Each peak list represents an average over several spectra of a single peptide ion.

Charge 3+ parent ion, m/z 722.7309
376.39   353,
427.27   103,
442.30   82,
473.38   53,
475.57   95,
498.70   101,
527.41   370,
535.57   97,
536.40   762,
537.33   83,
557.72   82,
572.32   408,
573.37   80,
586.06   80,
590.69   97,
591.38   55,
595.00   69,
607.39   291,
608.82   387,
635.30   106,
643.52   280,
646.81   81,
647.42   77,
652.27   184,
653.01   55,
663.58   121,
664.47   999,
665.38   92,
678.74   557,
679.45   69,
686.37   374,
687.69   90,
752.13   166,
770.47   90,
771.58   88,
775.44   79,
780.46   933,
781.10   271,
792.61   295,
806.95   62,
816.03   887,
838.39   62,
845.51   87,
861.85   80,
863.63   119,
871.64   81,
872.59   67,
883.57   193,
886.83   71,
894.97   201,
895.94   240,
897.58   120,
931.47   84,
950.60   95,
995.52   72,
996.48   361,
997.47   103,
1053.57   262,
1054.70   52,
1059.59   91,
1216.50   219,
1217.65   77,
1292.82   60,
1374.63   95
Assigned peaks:
- y4, 664.47
- b13(2+), 780.46
- b14(2+), 816.03
- y2, 536.40
- b3, 572.32
- b9(2+), 608.82
- b8(2+), 527.41
- b7, 996.48
- y1, 376.39
- y5, 792.61
- y3, 607.39
- b10-H2O(2+), 643.52
- b8, 1053.57
- b15(2+), 895.94
- b6, 883.57
- b12(2+), 752.13
- y6, 863.63
- b7 13C, 997.47
- y7, 950.60
- b11, 1374.63
- y4 13C, 665.38
- b5, 770.47
- y6-H2O, 845.51
- y2 13C, 537.33
- y8(2+), 557.72
- b3 13C, 573.37
- y9(2+), 586.06
- y5-NH3, 775.44
- y4-NH3, 647.42
- b14-H2O(2+), 806.95
- b2, 473.38
- b8 13C, 1054.70
Assignment: [TMT6plex]-GWVPTLLGYSAQGAC[Carbamidomethyl]K[TMT6plex]
Reliability: very high
Modified residues: a TMT 6/10/11-plex tag on the N-terminus, carbamidomethylation on C15 and a TMT 6/10/11-plex tag on K16 | Calculated mass: 2165.1709 Da | Share of listed intensity explained: 68% | Residues the ladder does not order: G1-W2, P4-T5

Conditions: The sample derives from Zea mays. Fragmentation type: CID. Low-resolution MS/MS; allow 0.5 m/z on fragment masses.